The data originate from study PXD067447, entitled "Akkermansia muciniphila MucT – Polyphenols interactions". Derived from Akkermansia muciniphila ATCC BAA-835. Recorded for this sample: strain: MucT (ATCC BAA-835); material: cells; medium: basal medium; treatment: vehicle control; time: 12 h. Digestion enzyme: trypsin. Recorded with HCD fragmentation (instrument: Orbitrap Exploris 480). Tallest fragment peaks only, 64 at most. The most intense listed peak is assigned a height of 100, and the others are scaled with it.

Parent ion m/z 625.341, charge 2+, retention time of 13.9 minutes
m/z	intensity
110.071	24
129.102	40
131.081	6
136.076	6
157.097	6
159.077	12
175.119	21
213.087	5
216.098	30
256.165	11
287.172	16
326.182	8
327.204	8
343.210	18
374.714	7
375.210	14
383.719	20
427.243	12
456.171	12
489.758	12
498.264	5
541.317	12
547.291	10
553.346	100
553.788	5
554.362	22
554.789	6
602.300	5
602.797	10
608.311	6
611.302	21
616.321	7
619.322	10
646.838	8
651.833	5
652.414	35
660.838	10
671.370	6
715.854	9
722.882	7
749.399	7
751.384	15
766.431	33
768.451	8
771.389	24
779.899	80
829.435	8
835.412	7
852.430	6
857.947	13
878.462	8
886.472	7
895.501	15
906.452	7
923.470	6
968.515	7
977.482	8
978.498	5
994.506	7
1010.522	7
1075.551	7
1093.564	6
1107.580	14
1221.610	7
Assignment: GVVAAASYEARR
Posterior probability: 90%
Lower-ranked matches: nothing close
Chemical formula: C53H88N18O17 | Monoisotopic mass: 1248.6575 Da | Backbone bonds with an ion: 5 of 11 | Protein's organism: Akkermansia muciniphila
Interpreted peaks:
y1 175.119
y7 852.430
y8 923.470
y9 994.506
y10 1093.564
y10^2 547.291
b2 157.097
b3 256.165
b4 327.204
b11 1075.551
y7-NH3 835.412
y8-NH3 906.452
y9-NH3 977.482
a2 129.102
imm. Y 136.076
Probable co-eluting peptide: VGRNPKNPDQDVPIPAR [z=3] - y3 343.210, b4 427.243, y5 553.346, y6 652.414, b7 766.431, y8 895.501, y9 1010.522, y10 1107.580